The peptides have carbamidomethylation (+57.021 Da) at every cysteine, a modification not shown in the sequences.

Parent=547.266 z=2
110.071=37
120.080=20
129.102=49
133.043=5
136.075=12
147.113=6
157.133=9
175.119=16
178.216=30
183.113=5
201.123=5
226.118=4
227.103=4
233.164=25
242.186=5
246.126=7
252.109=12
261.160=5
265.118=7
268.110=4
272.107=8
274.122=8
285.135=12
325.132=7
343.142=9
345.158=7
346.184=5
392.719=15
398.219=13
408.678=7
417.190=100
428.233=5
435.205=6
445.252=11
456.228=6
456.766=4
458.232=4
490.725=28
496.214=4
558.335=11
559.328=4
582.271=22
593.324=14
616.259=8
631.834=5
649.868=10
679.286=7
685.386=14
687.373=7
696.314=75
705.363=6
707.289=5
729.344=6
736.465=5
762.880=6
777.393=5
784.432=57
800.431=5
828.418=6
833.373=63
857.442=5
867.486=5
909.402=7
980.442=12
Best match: IFHNFMER (0.99)
Bonds covered: 6 of 7 | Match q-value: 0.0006 | Termini: one end was not made by the enzyme
Fragment ions: 175.119 y1; 435.205 y3; 582.271 y4; 696.314 y5; 833.373 y6; 417.190 y6++; 980.442 y7; 490.725 y7++; 261.160 b2; 398.219 b3; 679.286 y5-NH3; 408.678 y6-NH3++; 233.164 a2; 252.109 internal HN; 285.135 internal FH; 110.071 Imm-H; 120.080 Imm-F

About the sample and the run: Origin (species): Macaca mulatta. Proteins were digested with trypsin. Peptides were fragmented with HCD and the spectra were recorded on Orbitrap Fusion Lumos.